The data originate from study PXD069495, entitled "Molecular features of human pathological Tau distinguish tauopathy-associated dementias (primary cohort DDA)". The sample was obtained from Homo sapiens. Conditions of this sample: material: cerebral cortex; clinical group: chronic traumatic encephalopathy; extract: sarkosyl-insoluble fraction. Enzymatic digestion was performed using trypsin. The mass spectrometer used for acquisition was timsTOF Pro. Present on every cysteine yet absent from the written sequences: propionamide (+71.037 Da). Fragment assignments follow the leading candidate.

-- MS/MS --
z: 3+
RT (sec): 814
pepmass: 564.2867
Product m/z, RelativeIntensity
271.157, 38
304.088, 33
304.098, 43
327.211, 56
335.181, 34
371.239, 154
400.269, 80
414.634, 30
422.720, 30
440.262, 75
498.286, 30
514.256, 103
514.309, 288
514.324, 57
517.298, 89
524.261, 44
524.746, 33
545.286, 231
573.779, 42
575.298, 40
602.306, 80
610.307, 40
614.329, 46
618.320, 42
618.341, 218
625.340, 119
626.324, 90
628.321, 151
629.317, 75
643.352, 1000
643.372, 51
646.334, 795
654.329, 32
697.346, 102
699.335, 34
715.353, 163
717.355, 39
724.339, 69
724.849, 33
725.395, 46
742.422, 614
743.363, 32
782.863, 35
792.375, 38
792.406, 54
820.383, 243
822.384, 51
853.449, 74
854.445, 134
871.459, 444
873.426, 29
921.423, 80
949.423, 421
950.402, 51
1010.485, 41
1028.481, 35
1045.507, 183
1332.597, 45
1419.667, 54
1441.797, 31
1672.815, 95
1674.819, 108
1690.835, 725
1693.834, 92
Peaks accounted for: 304.098 CE internal | 371.239 b3 | 400.269 y3 | 514.256 y8-H2O^2 | 514.309 y4 | 524.746 b8^2 | 545.286 b4 | 573.779 y9^2 | 618.341 a5 | 625.340 y5-H2O | 626.324 y5-NH3 | 628.321 b5-H2O | 629.317 b5-NH3 | 643.352 y5 | 646.334 b5 | 724.339 b11^2 | 725.395 y6-NH3 | 742.422 y6 | 820.383 b6 | 853.449 y7-H2O | 854.445 y7-NH3 | 871.459 y7 | 921.423 a7 | 949.423 b7 | 1028.481 y8-NH3 | 1045.507 y8 | 1690.835 parent
Peptide call: RITCTCEVENRPK
Estimated confidence: firm, 99%
Modified residues: only the fixed ones | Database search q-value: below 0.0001 | From protein: N-chimaerin (CHN1, P15882) | Location: 32-44 | Organism: Homo sapiens | Stretches of unproven order: R1-T3, P12-K13